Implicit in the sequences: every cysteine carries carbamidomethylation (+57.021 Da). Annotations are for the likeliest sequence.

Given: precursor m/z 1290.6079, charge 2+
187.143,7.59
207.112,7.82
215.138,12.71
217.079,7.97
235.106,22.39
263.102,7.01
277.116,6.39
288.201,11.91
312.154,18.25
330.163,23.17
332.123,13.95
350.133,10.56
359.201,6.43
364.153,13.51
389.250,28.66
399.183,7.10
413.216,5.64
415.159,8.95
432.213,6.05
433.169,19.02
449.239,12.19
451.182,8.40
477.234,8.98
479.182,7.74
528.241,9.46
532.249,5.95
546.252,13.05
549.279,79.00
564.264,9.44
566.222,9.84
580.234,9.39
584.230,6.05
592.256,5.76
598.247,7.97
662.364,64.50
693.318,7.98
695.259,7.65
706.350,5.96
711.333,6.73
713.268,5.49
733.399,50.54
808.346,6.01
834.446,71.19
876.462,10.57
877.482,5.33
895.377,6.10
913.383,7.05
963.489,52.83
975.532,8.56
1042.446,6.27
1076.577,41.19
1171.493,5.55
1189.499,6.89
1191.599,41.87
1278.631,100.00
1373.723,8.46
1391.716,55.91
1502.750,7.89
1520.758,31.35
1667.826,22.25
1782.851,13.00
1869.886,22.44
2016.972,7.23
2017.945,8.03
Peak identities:
ion	m/z
y2+ +IR	288.201
y3+ +T	389.250
y4+ +C	549.279
y5+ +L	662.364
y6+ +A	733.399
y7+ +T	834.446
y8+ +E	963.489
y9+ +L	1076.577
y10+ +D	1191.599
y11+ +S	1278.631
y12+ +L	1391.716
y13+ +E	1520.758
y14+ +F	1667.826
y15+ +D	1782.851
y16+ +S	1869.886
b2+ +IT	215.138
b3+ +D	330.163
b4+ +F	477.234
b5+ +S	564.264
b6+ +F	711.333
b8+ +SD	913.383
b10+ +FE	1189.499
y4-NH3+	532.249
y13-H2O+	1502.750
b3-H2O+	312.154
b5-H2O+	546.252
b6-H2O+	693.318
b8-H2O+	895.377
b9-H2O+	1042.446
b10-H2O+	1171.493
a2+	187.143
a4+	449.239
internal-FS-CO	207.112
internal-TD	217.079
internal-FS	235.106
internal-DF	263.102
internal-FE	277.116
internal-DFS-H2O	332.123
internal-DFS	350.133
internal-TDFS	451.182
Sequences that fit:
1. ITDFSFSDFELSDLETALCTIR | 0.99
Molecular formula: C114H174N26O40S
Theoretical neutral mass: 2579.2101 Da
Explained intensity: 83%
Protein: cGMP-specific 3',5'-cyclic phosphodiesterase (PDE5A, O76074)
Taxon: Homo sapiens

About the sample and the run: Sampled organism(s): Homo sapiens. Sample conditions: material: glioblastoma cell line cells. Fragmentation | HCD.